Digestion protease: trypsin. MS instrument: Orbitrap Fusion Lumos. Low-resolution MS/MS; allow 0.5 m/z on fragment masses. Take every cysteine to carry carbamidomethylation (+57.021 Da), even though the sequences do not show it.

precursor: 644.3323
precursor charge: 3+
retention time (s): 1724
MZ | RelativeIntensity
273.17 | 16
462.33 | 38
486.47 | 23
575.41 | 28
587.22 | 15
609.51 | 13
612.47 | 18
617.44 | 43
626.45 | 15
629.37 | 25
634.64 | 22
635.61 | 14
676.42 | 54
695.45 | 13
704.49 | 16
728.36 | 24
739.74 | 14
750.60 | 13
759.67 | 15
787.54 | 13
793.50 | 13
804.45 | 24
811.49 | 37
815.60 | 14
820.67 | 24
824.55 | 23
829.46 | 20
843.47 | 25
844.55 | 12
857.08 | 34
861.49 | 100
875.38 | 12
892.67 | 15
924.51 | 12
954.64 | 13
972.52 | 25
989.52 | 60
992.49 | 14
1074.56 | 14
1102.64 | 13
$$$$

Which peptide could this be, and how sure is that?
  SGQVQEVTIQGQTITGER (secure)

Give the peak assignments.
y4 at 462.33 | y5 at 575.41 | y6 at 676.42 | y7 at 804.45 | y8 at 861.49 | y9 at 989.52 | y10 at 1102.64 | b3 at 273.17 | b6 at 629.37 | b7 at 728.36 | b8 at 829.46 | y8-H2O at 843.47 | y9-NH3 at 972.52 | y9-H2O^2 at 486.47 | b8-H2O at 811.49 | b9-H2O at 924.51 | y8-H2O iso1 at 844.55

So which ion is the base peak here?
Identity of m/z 861.49: y8 - the last 8 residues (GQTITGER), charge 1+.

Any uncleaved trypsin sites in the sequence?
Count: 0.

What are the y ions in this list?
y4, y5, y6, y7, y8, y9 and y10.

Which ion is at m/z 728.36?
What appears at m/z 728.36 is b7, namely the first 7 residues (SGQVQEV), charge 1+.